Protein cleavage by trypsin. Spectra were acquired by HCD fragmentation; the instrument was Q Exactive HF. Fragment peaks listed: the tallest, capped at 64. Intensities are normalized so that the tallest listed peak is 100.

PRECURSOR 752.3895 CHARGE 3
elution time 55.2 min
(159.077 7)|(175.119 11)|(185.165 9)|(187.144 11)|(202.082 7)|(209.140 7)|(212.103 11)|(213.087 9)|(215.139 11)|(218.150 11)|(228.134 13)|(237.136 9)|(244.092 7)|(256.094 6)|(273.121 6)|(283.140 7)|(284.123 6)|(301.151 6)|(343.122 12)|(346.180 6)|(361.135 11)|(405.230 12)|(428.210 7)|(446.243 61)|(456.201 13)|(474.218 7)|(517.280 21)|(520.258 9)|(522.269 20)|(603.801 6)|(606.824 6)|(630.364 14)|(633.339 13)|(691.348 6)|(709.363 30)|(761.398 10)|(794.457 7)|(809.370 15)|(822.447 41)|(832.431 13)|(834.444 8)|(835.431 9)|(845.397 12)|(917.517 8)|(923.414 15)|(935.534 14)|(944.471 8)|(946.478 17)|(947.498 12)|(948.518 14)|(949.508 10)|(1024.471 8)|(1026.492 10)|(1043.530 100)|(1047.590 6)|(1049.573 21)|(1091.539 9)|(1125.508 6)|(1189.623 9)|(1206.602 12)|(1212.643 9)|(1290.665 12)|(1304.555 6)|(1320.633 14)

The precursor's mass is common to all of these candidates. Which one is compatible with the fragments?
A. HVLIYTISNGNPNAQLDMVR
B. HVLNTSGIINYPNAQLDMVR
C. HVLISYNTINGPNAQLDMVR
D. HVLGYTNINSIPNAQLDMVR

Option B. Matches (b and y ions) = 12 for A, 19 for B, 12 for C and 12 for D.

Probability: 99%
Peak annotations:
175.119 y(1)
209.140 a(2)
212.103 internal-PN
228.134 internal-LN
237.136 b(2)
283.140 internal-PNA
346.180 b(7)-H2O++
405.230 y(3)
520.258 y(4)
522.269 y(9)++
603.801 y(10)++
606.824 b(11)++
633.339 y(5)
691.348 b(7)-H2O
709.363 b(7)
761.398 y(6)
794.457 a(8)
822.447 b(8)
832.431 y(7)
917.517 b(9)-H2O
935.534 b(9)
944.471 y(17)-H2O++
946.478 y(8)
1043.530 y(9)
1049.573 b(10)
1206.602 y(10)
1212.643 b(11)
1320.633 y(11)